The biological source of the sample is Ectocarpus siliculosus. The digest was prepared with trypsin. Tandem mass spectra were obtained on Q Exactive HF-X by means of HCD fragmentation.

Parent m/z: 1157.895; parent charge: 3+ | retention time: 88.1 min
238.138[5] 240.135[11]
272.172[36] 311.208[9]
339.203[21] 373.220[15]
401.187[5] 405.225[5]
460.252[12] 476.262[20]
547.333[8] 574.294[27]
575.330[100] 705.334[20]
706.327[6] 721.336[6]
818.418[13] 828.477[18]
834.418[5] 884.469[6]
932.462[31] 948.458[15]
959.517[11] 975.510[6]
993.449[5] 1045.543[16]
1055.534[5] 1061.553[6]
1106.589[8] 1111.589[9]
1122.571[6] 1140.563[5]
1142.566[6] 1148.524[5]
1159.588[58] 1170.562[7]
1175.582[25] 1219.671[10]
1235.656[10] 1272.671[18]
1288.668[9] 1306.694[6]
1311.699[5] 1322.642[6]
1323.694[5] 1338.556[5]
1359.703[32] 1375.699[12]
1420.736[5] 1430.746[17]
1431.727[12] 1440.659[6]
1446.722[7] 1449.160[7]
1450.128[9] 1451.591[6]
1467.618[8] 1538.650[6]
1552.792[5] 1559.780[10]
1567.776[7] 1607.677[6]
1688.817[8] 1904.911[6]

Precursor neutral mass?
Neutral mass: 3470.663 Da; formula: (m/z − 1.00728) × 3.

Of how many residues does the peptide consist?
33 residues.

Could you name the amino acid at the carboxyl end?
Arginine, symbol R.

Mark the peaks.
[(272.172, "y2"), (373.220, "y3"), (460.252, "y4"), (574.294, "y5"), (705.334, "y6"), (818.418, "y7"), (932.462, "y8"), (1045.543, "y9"), (1159.588, "y10"), (1272.671, "y11"), (1359.703, "y12"), (1430.746, "y13"), (1559.780, "y14"), (1688.817, "y15"), (1904.911, "y17"), (405.225, "b4"), (476.262, "b5"), (575.330, "b6"), (828.477, "b9"), (959.517, "b10"), (1106.589, "b11"), (1219.671, "b12"), (1306.694, "b13"), (1420.736, "b15"), (1567.776, "b16"), (1142.566, "y10-NH3"), (1440.659, "y27-NH3^2"), (547.333, "a6"), (240.135, "int PAA"), (339.203, "int VPAA")]

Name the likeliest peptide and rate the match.
HVPAAVPGVMFLSGGM(+15.99)SEEEASINLNLMNSTPR
Match confidence: probable

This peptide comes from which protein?
Fructose-bisphosphate aldolase (FBA1, D7FNZ9), residues 295 to 327.

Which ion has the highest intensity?
Assignment for m/z 575.330: b6, i.e. the first 6 residues (HVPAAV), charge 1+.